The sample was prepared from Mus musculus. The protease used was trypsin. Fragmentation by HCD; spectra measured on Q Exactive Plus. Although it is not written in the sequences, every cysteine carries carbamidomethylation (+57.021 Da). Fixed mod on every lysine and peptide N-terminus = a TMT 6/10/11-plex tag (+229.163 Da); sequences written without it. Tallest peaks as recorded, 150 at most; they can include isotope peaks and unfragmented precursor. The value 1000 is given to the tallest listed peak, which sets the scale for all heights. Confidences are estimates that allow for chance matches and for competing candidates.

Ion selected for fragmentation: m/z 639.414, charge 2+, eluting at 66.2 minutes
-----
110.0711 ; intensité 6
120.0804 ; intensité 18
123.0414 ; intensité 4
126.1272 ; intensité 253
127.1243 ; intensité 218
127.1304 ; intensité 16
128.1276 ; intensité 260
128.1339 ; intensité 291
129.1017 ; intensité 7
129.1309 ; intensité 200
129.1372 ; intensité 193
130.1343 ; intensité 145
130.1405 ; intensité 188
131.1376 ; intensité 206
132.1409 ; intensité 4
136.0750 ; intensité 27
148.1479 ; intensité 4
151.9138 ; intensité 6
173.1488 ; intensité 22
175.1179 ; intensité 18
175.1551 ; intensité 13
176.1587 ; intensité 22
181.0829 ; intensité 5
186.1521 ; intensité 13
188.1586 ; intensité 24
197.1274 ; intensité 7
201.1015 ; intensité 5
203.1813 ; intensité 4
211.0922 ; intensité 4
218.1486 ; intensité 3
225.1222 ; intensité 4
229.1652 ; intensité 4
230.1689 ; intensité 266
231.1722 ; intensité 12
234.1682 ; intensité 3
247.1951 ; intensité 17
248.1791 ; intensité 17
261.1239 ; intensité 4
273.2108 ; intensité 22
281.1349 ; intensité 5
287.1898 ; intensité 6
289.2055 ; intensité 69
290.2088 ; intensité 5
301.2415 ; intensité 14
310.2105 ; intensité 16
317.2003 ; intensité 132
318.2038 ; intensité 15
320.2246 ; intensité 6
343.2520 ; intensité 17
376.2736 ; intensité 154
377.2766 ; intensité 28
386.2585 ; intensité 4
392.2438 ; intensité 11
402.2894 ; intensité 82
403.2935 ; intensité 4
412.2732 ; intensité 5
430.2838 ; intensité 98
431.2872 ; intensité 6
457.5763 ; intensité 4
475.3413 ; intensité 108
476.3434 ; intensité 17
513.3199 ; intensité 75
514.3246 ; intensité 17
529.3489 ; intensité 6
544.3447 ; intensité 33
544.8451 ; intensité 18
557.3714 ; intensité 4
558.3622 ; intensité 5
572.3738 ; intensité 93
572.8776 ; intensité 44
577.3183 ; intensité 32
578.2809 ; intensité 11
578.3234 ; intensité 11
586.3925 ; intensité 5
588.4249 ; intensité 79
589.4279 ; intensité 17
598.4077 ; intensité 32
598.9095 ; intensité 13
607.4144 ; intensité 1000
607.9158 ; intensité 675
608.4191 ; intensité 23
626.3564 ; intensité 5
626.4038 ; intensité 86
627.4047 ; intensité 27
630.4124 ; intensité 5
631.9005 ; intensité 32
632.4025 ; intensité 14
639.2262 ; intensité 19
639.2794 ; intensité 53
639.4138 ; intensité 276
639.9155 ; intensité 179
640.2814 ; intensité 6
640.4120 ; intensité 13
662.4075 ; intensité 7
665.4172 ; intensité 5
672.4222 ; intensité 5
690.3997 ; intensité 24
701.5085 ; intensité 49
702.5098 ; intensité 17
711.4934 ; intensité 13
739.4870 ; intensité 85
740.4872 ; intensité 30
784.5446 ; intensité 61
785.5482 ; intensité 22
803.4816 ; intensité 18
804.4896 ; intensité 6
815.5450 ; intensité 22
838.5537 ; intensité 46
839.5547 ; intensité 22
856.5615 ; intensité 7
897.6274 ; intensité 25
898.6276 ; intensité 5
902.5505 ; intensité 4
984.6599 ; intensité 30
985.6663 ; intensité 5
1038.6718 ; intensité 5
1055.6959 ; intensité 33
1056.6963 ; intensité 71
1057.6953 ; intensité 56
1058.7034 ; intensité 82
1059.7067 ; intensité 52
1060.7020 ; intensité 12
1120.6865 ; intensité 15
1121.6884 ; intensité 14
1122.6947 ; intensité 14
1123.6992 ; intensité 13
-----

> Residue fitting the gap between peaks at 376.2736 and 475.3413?
The residue mass of valine (V) is 99.0684, which matches the gap of 99.0677.

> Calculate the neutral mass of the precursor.
The calculation (m/z − 1.00728) × 2 returns 1276.813 Da.

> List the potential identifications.
SLM(+15.99)LLVK 99%

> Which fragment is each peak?
y1+ = 376.2736 | y2+ = 475.3413 | y3+ = 588.4249 | y4+ = 701.5085 | b1+ = 317.2003 | b2+ = 430.2838 | b3+ = 577.3183 | b4+ = 690.3997 | b5+ = 803.4816 | b6+ = 902.5505 | y5-CH4SO+ = 784.5446 | y6-CH4SO+ = 897.6274 | b2-H2O+ = 412.2732 | b3-CH4SO+ = 513.3199 | b4-CH4SO+ = 626.4038 | b5-CH4SO+ = 739.4870 | b6-CH4SO+ = 838.5537 | a1+ = 289.2055 | a2+ = 402.2894 | a4+ = 662.4075 | precursor-CH4SO++ = 607.4144 | precursor-H2O++ = 630.4124 | precursor++ = 639.4138 | whole tag = 230.1689 | reporter ion = 126.1272 | reporter ion = 127.1243 | reporter ion = 127.1304 | reporter ion = 128.1276 | reporter ion = 128.1339 | reporter ion = 129.1309 | reporter ion = 129.1372 | reporter ion = 130.1343 | reporter ion = 130.1405 | reporter ion = 131.1376 | reporter ion isotope = 132.1409 | whole tag isotope = 231.1722 | a1+ isotope = 290.2088 | b1+ isotope = 318.2038 | y1+ isotope = 377.2766 | a2+ isotope = 403.2935 | b2+ isotope = 431.2872 | y2+ isotope = 476.3434 | b3-CH4SO+ isotope = 514.3246 | b3+ isotope = 578.3234 | y3+ isotope = 589.4279 | precursor-CH4SO++ isotope = 607.9158 | precursor-CH4SO++ 2nd isotope = 608.4191 | b4-CH4SO+ isotope = 627.4047 | precursor++ isotope = 639.9155 | precursor++ 2nd isotope = 640.4120 | y4+ isotope = 702.5098 | b5-CH4SO+ isotope = 740.4872 | y5-CH4SO+ isotope = 785.5482 | b5+ isotope = 804.4896 | b6-CH4SO+ isotope = 839.5547 | y6-CH4SO+ isotope = 898.6276

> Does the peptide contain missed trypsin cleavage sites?
Zero.

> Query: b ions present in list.
b1, b2, b3, b4, b5 and b6.